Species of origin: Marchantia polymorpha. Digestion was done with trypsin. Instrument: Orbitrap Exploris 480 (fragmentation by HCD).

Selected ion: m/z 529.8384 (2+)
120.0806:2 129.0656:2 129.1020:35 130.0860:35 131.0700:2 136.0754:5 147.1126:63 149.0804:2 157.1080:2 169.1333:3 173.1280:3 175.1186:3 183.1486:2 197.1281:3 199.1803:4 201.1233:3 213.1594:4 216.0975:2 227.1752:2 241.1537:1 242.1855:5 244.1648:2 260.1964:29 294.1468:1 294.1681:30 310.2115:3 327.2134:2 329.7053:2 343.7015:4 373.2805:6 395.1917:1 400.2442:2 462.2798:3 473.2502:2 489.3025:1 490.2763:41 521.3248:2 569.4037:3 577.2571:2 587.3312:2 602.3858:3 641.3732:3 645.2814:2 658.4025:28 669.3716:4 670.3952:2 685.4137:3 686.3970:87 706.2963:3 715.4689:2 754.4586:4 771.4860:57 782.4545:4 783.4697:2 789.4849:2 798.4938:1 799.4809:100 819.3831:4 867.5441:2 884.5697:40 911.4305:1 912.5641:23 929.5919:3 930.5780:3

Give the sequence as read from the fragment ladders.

For the precursor at m/z 529.8384 in charge state 2+, the neutral mass is 1057.662 Da.

From a start of water plus a proton (19.018), the y ions read from the C-terminal end:
y1 147.1126: +128.0948 = K
y2 260.1964: +113.0838 = L/I
y3 373.2805: +113.0841 = L/I
y5 569.4037: +196.1232 = a gap that fits P + V (order open)
y7 789.4849: +220.0812 = a gap that fits G + Y (order open)
Between the last y ion and the whole peptide (MH+): 269.18 = a gap that fits L/I + R (order open)

b series (read from the N-terminus; start 1.007, a proton):
b ion 327.2134: +326.2061 = an unassigned stretch
b ion 490.2763: +163.0629 = Y
b ion 587.3312: +97.0549 = P
b ion 686.3970: +99.0658 = V
b ion 799.4809: +113.0839 = L/I
b ion 912.5641: +113.0832 = L/I
Last b ion to whole peptide (MH+, less water): 128.09 = K

Across the two ladders, b 327.2134 to the complement of y 789.4849: 57.02 = G

Putting the steps together: (269.18 Da)GYPVLLK. This is not a full sequence. Any L could be I.

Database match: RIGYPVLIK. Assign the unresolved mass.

RI accounts for the 269.18 gap (calc. 269.185).
Peptide mass: 1057.665 Da (calculated).

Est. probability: 0.99
Marked peaks:
* 129.1020 = y_1-H2O
* 130.0860 = y_1-NH3
* 136.0754 = imm. Y
* 147.1126 = y_1
* 169.1333 = int(PV-CO)
* 197.1281 = int(PV)
* 199.1803 = int(LI-CO)
* 213.1594 = int(VL)
* 227.1752 = int(LI)
* 242.1855 = y_2-H2O
* 260.1964 = y_2
* 294.1681 = b_5^2+
* 310.2115 = int(PVL)
* 327.2134 = b_3
* 343.7015 = b_6^2+
* 373.2805 = y_3
* 400.2442 = b_7^2+
* 462.2798 = a_4
* 473.2502 = b_4-NH3
* 490.2763 = b_4
* 521.3248 = p-NH3^2+
* 569.4037 = y_5
* 587.3312 = b_5
* 658.4025 = a_6
* 669.3716 = b_6-NH3
* 686.3970 = b_6
* 771.4860 = a_7
* 782.4545 = b_7-NH3
* 789.4849 = y_7
* 799.4809 = b_7
* 884.5697 = a_8
* 912.5641 = b_8